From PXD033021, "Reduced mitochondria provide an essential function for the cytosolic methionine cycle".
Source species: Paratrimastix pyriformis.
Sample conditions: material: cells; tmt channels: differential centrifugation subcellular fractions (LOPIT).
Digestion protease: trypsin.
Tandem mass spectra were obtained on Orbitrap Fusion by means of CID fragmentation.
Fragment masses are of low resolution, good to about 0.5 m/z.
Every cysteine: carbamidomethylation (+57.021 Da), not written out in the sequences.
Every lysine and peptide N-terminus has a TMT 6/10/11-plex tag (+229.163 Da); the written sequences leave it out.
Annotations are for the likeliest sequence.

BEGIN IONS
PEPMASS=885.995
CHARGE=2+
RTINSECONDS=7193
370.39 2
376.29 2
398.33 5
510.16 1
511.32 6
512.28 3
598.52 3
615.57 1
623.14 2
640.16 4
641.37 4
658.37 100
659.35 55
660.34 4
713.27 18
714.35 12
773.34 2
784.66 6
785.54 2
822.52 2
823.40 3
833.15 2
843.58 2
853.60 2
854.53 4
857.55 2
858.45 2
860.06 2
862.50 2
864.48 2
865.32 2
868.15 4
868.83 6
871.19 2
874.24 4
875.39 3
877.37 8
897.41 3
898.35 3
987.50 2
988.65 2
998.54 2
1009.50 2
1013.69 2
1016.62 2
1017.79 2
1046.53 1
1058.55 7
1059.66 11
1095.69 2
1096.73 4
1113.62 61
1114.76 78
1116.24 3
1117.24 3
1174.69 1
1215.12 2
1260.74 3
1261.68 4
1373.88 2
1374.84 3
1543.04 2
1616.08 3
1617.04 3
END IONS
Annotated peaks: {"658.37": "y6", "1058.55": "y10", "1260.74": "y12", "1373.88": "y13", "398.33": "b2", "511.32": "b3", "598.52": "b4", "713.27": "b5", "784.66": "b6", "897.41": "b7", "998.54": "b8", "1113.62": "b9", "857.55": "y8-17", "1095.69": "b9-18", "659.35": "y6 iso1", "785.54": "b6 iso1"}
Leading candidate: PALSDALTDPSVLSR (confident, 99%)
Chemical formula: C74[13C]4H132N19[15N]O26; Intensity explained: 56%; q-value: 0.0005; Protein: Flavo-diiron protein FprA1 (PAPYR_9608, A0ABQ8UF57); Protein positions: 969-983; Species: Paratrimastix pyriformis; Stretches of unproven order: P1-A2, P10-R15